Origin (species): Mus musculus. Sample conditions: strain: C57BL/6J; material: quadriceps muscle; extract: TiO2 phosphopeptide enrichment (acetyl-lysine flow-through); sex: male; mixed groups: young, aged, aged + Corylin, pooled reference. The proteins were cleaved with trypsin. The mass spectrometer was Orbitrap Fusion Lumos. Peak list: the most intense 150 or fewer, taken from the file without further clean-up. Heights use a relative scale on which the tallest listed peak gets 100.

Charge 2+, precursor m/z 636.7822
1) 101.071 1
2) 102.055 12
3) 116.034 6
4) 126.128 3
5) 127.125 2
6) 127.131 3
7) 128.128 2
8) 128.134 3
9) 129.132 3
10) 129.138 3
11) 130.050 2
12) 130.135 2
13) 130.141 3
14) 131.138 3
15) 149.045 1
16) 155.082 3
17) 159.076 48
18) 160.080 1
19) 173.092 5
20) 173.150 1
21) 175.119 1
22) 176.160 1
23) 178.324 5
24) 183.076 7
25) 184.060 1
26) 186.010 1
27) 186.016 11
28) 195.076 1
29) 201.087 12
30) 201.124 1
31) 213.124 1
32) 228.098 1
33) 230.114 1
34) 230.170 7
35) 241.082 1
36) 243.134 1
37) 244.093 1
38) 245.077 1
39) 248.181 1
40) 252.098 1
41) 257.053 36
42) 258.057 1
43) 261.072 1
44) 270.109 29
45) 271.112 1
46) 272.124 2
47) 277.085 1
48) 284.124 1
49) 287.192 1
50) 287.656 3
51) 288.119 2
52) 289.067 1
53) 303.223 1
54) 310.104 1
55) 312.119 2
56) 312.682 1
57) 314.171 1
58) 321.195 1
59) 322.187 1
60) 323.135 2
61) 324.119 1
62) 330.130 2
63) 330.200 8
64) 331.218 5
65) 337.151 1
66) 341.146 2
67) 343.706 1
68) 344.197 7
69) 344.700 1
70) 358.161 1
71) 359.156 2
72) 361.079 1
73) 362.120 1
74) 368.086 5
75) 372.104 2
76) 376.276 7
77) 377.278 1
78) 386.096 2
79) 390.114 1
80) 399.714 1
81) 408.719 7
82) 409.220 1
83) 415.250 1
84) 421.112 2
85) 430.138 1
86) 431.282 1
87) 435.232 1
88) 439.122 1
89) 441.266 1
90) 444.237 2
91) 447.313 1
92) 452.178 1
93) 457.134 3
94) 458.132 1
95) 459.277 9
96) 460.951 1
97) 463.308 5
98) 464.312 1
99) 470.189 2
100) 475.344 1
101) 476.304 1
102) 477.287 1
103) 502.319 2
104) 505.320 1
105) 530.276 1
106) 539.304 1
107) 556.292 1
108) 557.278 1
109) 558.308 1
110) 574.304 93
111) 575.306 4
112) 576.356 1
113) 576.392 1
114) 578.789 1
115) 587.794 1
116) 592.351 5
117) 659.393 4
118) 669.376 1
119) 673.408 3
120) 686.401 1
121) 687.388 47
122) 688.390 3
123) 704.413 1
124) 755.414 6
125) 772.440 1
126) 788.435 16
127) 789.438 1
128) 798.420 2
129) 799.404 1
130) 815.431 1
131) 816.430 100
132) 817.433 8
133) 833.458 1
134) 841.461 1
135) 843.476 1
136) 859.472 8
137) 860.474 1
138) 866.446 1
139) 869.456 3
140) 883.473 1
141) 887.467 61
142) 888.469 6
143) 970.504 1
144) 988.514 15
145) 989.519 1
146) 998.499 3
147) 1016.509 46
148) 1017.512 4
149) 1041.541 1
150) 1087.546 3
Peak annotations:
186.02: y1+ +S[+79.9663]
257.05: y2+ +A
386.10: y3+ +E
457.13: y4+ +A
331.22: b1+ +[+229.1629]-T
459.28: b2+ +Q
574.30: b3+ +D
687.39: b4+ +I
816.43: b5+ +E
887.47: b6+ +A
1016.51: b7+ +E
1087.55: b8+ +A
159.08: y2-H3PO4+
288.12: y3-H3PO4+
368.09: y3-H2O+
359.16: y4-H3PO4+
439.12: y4-H2O+
441.27: b2-H2O+
556.29: b3-H2O+
557.28: b3-NH3+
669.38: b4-H2O+
798.42: b5-H2O+
799.40: b5-NH3+
869.46: b6-H2O+
998.50: b7-H2O+
303.22: a1+
431.28: a2+
659.39: a4+
788.44: a5+
859.47: a6+
988.51: a7+
587.79: parent-H3PO4++
173.09: int EA-CO
183.08: int EA-H2O
201.09: int EA
243.13: int IE
244.09: int QD
272.12: int AEA
312.12: int EAE-H2O
314.17: int IEA
330.13: int EAE
358.16: int DIE
101.07: Q immonium
102.06: E immonium
230.17: intact tag
126.13: tag reporter
127.13: tag reporter
127.13: tag reporter
128.13: tag reporter
128.13: tag reporter
129.13: tag reporter
129.14: tag reporter
130.14: tag reporter
130.14: tag reporter
131.14: tag reporter
160.08: y2-H3PO4+ M+1
258.06: y2+ M+1
458.13: y4+ M+1
575.31: b3+ M+1
688.39: b4+ M+1
789.44: a5+ M+1
817.43: b5+ M+1
860.47: a6+ M+1
888.47: b6+ M+1
989.52: a7+ M+1
1017.51: b7+ M+1
Best match: [+229.1629]-TQDIEAEAS[+79.9663] (prob. 99%)
Mods: a TMT 6/10/11-plex tag on the N-terminus and phosphorylation on S9
Elemental formula: C46[13C]4H83N11[15N]O24P
Error: +1.0 ppm
Matched intensity: 80%
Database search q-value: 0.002
Species: Mus musculus
Specificity: one end was not made by the enzyme
Stretches of unproven order: none